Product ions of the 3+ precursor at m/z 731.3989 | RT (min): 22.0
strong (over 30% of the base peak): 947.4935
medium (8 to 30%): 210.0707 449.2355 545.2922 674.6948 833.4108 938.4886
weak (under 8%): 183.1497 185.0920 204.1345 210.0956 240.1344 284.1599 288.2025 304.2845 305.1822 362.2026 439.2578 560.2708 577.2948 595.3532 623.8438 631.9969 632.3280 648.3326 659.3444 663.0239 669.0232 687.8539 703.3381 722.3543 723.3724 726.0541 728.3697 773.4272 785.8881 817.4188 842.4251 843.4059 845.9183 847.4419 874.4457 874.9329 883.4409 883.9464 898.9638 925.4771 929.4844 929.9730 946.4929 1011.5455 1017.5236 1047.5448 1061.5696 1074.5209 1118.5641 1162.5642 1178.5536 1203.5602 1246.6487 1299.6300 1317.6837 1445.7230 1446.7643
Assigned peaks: 204.1345 -> y2 +GK; 305.1822 -> y3 +T; 362.2026 -> y4 +G; 449.2355 -> y5 +S; 577.2948 -> y6 +Q; 648.3326 -> y7 +A; 833.4108 -> y9 +GQ; 946.4929 -> y10 +I; 1047.5448 -> y11 +T; 1162.5642 -> y12 +D; 1299.6300 -> y13 +H; 728.3697 -> y14^2 +R; 785.8881 -> y15^2 +D; 842.4251 -> y16^2 +L; 898.9638 -> y17^2 +I; 947.4935 -> y18^2 +P; 631.9969 -> y18^3; 1011.5455 -> y19^2 +K; 674.6948 -> y19^3; 623.8438 -> b11^2; 560.2708 -> y6-17; 938.4886 -> y18-18^2; 439.2578 -> int. PILD; 595.3532 -> int. PILDR; 632.3280 -> y18^3 13C
Possible sequences:
#1 GIKPILDRHDTIGQAQSGTGK, probability 99%
Mods: none | Formula: C93H158N30O31 | Explained intensity: 64% | Precursor neutral mass: 2191.175 Da

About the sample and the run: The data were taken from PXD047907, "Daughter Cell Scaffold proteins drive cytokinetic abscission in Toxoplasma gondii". Source species: Toxoplasma gondii GT1. Sample conditions: material: tachyzoites. Protease: trypsin. Mass spectrometer used: Q Exactive.